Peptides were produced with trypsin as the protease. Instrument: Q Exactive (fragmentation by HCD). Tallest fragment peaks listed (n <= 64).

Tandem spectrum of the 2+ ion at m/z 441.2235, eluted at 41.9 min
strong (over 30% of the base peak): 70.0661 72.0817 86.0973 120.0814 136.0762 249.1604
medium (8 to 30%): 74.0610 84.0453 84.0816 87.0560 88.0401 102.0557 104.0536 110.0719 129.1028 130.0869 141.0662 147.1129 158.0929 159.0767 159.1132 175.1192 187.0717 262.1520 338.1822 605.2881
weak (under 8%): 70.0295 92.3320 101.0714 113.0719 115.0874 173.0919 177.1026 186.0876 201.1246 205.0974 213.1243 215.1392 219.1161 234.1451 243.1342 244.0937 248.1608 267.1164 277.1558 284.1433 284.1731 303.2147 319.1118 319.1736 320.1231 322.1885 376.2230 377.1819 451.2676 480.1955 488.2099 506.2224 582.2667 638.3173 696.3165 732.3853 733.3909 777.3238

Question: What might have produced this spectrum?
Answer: YLVEDSR
ID confidence: 99%

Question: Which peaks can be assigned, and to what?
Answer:
y1+: 175.1192
y2+: 262.1520
y3+: 377.1819
y4+: 506.2224
y5+: 605.2881
b2+: 277.1558
b3+: 376.2230
y1-NH3+: 158.0929
y4-H2O+: 488.2099
a2+: 249.1604
V immonium: 72.0817
E-H2O immonium: 84.0453
L/I immonium: 86.0973
D immonium: 88.0401
E immonium: 102.0557
Y immonium: 136.0762

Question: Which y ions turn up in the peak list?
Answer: y1, y2, y3, y4 and y5.

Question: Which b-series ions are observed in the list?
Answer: b2 and b3.